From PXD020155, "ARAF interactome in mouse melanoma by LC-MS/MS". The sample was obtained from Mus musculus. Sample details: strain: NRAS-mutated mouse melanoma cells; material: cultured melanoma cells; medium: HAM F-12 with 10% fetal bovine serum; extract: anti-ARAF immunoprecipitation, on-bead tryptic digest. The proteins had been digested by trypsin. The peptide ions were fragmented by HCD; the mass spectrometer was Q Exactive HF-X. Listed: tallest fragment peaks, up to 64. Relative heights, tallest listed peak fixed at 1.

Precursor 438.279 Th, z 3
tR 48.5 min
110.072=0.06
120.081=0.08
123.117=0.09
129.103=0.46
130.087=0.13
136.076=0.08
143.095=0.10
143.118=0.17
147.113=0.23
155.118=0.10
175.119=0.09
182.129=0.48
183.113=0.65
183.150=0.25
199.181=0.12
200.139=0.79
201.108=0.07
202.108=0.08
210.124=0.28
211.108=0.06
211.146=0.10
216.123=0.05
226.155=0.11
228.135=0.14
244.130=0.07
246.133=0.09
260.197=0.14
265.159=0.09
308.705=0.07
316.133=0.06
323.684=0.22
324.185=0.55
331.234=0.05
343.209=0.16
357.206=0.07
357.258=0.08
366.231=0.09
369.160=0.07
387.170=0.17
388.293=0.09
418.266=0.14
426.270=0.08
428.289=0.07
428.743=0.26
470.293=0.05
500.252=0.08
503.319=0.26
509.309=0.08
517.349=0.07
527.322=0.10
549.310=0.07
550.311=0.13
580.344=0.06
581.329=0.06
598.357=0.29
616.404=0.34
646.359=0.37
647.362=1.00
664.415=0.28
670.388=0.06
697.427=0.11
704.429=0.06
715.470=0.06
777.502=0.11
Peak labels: 129.103 (y1-H2O), 130.087 (y1-NH3), 147.113 (y1), 226.155 (b2), 260.197 (y2), 308.705 (y5^2), 388.293 (y3), 426.270 (b4), 503.319 (y4), 509.309 (b5-H2O), 527.322 (b5), 580.344 (b6-H2O), 581.329 (b6-NH3), 598.357 (b6), 616.404 (y5), 697.427 (b7), 715.470 (y6)
Peptide candidates:
- KPSLTAVIDKLK	99%
Modifications: none; Elemental formula: C60H109N15O17; Theoretical neutral mass: 1311.8126 Da; Backbone bonds with an ion: 9 of 11; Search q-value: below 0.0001; From protein: Mediator of RNA polymerase II transcription subunit 1 (Med1, Q925J9); Protein positions: 1302-1313; Organism: Mus musculus; Measured neutral mass: 1311.815 Da; Stretches of unproven order: K1-P2, S3-L4